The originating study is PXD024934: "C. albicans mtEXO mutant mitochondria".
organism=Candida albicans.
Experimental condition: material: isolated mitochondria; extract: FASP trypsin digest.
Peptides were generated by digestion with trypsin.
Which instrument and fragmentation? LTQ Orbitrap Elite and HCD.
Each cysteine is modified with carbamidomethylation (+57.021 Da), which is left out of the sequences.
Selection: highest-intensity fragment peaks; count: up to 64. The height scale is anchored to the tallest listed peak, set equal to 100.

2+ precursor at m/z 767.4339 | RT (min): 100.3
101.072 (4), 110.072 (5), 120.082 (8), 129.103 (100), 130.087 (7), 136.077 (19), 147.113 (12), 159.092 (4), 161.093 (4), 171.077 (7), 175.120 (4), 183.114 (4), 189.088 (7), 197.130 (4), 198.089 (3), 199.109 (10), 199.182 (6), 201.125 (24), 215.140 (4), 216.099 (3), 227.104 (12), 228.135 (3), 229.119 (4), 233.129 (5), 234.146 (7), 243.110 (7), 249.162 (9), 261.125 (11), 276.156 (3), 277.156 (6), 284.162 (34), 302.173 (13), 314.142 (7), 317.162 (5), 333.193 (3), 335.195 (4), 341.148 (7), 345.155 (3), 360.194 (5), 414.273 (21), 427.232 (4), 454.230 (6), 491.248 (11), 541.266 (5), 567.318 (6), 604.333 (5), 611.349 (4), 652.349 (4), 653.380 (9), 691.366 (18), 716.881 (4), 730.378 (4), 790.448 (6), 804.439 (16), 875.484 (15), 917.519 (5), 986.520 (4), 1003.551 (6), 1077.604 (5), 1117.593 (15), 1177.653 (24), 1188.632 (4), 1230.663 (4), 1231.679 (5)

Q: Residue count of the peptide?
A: The peptide is 13 residues long.

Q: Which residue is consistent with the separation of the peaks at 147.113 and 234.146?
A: Gap: 87.033 | Match: serine (S) | Residue mass: 87.032

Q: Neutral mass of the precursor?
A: The expression (m/z − 1.00728) × 2 evaluates to 1532.853 Da.

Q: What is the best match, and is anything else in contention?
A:
* DIKPENILYLTSK [high, 99%]

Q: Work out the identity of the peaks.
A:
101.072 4 ?
110.072 5 ?
120.082 8 ?
129.103 100 y(1)-18
130.087 7 y(1)-17
136.077 19 immonium Y
147.113 12 y(1)
159.092 4 ?
161.093 4 ?
171.077 7 ?
175.120 4 ?
183.114 4 ?
189.088 7 ?
197.130 4 ?
198.089 3 ?
199.109 10 ?
199.182 6 ?
201.125 24 a(2)
215.140 4 ?
216.099 3 ?
227.104 12 ?
228.135 3 ?
229.119 4 b(2)
233.129 5 ?
234.146 7 y(2)
243.110 7 ?
249.162 9 ?
261.125 11 ?
276.156 3 ?
277.156 6 ?
284.162 34 ?
302.173 13 ?
314.142 7 ?
317.162 5 ?
333.193 3 ?
335.195 4 y(3)
341.148 7 ?
345.155 3 ?
360.194 5 ?
414.273 21 ?
427.232 4 ?
454.230 6 ?
491.248 11 ?
541.266 5 ?
567.318 6 ?
604.333 5 ?
611.349 4 y(5)
652.349 4 ?
653.380 9 y(11)(2+)
691.366 18 ?
716.881 4 ?
730.378 4 ?
790.448 6 ?
804.439 16 ?
875.484 15 ?
917.519 5 ?
986.520 4 ?
1003.551 6 ?
1077.604 5 ?
1117.593 15 ?
1177.653 24 y(10)
1188.632 4 ?
1230.663 4 ?
1231.679 5 ?
Likely interfering peptide: STLINQAISLSQEK [z=2] - 189.09: b(2) | 276.16: y(2) | 302.17: b(3) | 491.25: y(4) | 604.33: y(5) | 691.37: y(6) | 875.48: y(8) | 1003.55: y(9) | 1117.59: y(10)